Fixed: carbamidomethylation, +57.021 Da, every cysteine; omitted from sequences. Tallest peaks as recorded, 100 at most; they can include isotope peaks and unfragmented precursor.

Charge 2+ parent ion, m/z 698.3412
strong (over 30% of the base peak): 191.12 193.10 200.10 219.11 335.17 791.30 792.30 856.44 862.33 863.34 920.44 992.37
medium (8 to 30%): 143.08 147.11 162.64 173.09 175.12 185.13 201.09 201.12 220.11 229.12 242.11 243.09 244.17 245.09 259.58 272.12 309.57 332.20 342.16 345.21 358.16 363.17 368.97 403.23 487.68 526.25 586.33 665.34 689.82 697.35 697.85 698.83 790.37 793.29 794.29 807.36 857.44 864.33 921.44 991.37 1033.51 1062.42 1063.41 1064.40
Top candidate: AAGYIIEM[Oxidation]ADTPK (prob. 0.90)
Mods: oxidation on M8
Chemical formula: C61H98N14O21S
Calculated monoisotopic mass: 1394.6752 Da
Share of listed intensity explained: 30%
From protein: FecR protein domain-containing protein (Bd3031, Q6MIW4)
Species: Bdellovibrio bacteriovorus
Explained peaks: 143.08 -> b2, 147.11 -> y1, 200.10 -> b3, 244.17 -> y2, 335.17 -> a4, 345.21 -> y3, 363.17 -> b4, 689.82 -> precursor-NH3²⁺, 807.36 -> y7, 856.44 -> y8-CH4SO, 857.44 -> y8-CH4SO M+1, 920.44 -> y8, 921.44 -> y8 M+1, 1033.51 -> y9

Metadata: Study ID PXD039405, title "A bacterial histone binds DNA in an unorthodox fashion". Experimental condition: organism: Bdellovibrio bacteriovorus; material: cells; extract: whole cell extract; method: Q Exactive, HCD, 120 min gradient. Digestion: trypsin. Spectra were acquired by HCD fragmentation.